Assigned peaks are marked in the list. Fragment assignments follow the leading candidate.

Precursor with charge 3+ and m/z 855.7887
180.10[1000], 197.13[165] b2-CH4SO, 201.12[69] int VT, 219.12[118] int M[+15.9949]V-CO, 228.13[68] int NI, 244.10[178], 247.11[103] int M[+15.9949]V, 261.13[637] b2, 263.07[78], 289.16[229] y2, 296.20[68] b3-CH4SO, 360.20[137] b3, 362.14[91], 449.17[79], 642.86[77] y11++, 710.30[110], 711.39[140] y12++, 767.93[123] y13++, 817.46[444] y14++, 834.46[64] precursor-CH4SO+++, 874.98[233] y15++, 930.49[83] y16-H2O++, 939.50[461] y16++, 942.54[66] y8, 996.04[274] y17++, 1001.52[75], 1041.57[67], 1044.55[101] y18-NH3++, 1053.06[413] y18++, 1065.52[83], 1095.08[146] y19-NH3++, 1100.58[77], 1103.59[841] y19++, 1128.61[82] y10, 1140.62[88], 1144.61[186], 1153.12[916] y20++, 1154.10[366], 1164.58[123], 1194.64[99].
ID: IM[+15.9949]VTNIEDVIHRGEALNILENR (99%)
Modified residues: oxidation on M2; Monoisotopic mass: 2564.3381 Da; Error: +2.4 ppm; Backbone bonds with an ion: 13 of 21; From protein: Vesicle-trafficking protein SEC22b (sec-22, Q94241); Species: Caenorhabditis elegans; Neutral mass: 2564.344 Da; Residues the ladder does not order: I1-M2, G13-E14, A15-E20, N21-R22

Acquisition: Organisms in this study: Caenorhabditis elegans and Homo sapiens. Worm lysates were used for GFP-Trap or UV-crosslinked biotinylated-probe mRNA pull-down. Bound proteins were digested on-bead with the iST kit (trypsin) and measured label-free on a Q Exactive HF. The protease here was trypsin. For these measurements the instrument was Q Exactive HF and fragmentation was done by HCD.